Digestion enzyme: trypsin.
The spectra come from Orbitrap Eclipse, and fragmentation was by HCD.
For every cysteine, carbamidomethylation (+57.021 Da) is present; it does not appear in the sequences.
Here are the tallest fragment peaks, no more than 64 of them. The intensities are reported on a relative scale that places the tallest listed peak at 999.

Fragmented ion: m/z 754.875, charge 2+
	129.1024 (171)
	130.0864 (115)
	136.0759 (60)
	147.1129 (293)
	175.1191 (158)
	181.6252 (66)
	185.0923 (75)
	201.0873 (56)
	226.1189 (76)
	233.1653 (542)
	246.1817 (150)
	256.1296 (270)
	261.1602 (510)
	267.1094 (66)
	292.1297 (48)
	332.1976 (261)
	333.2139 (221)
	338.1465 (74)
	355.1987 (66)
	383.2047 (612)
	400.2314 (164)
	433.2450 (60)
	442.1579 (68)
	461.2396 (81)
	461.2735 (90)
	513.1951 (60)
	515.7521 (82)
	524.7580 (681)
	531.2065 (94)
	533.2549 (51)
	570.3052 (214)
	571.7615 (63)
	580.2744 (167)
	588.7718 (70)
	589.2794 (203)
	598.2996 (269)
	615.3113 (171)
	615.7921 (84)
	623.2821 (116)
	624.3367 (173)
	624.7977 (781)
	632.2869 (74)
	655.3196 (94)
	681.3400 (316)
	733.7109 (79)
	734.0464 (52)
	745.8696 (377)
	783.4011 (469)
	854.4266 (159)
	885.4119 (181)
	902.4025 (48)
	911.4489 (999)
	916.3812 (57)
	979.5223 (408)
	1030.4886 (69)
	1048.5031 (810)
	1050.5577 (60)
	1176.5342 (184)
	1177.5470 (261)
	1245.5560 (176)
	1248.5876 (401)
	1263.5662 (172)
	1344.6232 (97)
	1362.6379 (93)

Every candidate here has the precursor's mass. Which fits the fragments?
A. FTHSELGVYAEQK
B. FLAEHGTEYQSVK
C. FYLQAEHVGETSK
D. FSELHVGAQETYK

B: FLAEHGTEYQSVK.

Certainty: very high
Ion assignments:
* 147.11 = y1
* 246.18 = y2
* 333.21 = y3
* 461.27 = y4
* 624.34 = y5
* 854.43 = y7
* 911.45 = y8
* 1048.50 = y9
* 524.76 = y9++
* 1177.55 = y10
* 589.28 = y10++
* 1248.59 = y11
* 624.80 = y11++
* 681.34 = y12++
* 261.16 = b2
* 332.20 = b3
* 461.24 = b4
* 598.30 = b5
* 655.32 = b6
* 885.41 = b8
* 1176.53 = b10
* 588.77 = b10++
* 1263.57 = b11
* 632.29 = b11++
* 1362.64 = b12
* 129.10 = y1-H2O
* 130.09 = y1-NH3
* 1030.49 = y9-H2O
* 515.75 = y9-H2O++
* 580.27 = y10-H2O++
* 615.79 = y11-H2O++
* 1245.56 = b11-H2O
* 623.28 = b11-H2O++
* 1344.62 = b12-H2O
* 233.17 = a2
* 433.25 = a4
* 570.31 = a5
* 745.87 = precursor-H2O++
* 201.09 = int. AE
* 267.11 = int. EH
* 292.13 = int. YQ
* 338.15 = int. AEH
* 136.08 = imm. Y